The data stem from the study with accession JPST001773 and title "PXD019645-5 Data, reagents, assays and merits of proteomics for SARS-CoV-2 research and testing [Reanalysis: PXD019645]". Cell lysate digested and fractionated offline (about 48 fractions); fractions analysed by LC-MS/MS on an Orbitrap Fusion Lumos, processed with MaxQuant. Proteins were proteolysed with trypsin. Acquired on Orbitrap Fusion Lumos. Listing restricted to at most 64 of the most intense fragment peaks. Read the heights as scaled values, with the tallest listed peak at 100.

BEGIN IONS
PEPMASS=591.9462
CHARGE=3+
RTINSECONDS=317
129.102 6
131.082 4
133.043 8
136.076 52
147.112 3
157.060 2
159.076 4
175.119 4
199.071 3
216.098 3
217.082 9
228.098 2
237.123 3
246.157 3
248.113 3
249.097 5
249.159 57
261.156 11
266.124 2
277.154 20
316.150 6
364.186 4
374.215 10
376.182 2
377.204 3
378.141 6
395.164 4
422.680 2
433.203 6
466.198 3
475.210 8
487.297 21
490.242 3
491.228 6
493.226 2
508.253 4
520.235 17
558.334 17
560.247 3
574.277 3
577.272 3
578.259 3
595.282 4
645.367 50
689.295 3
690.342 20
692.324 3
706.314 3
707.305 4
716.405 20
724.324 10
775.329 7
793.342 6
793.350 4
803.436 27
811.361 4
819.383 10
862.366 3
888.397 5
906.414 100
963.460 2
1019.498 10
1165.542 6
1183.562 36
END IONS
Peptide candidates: {"QHELSESC[Carbamidomethyl]SASALQAR": "confident"}
Modified residues: carbamidomethylation on C8
Formula: C70H116N24O28S
Matched intensity: 34%
Backbone bonds with an ion: 14 of 15
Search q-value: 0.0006
Precursor neutral mass: 1772.817 Da
Order taken from the database: Q1-H2
Explained peaks:
ion	m/z
y_6+	645.367
y_8+	803.436
y_4+	487.297
y_7+	716.405
y_5+	558.334
b_6+	724.324
y_3+	374.215
Imm-C(cam)	133.043
b_3-NH3+	378.141
b_4-NH3+	491.228
b_2-NH3+	249.097
y_1+	175.119
b_7-H2O+	793.350
b_6-NH3+	707.305
b_3+	395.164
b_4+	508.253
b_7+	811.361
b_5+	595.282
b_6-H2O+	706.314
b_5-H2O+	577.272
b_2-H2O+	248.113
y_2+	246.157
b_4-H2O+	490.242
b_5-NH3+	578.259
y_9+	963.460
b_2+	266.124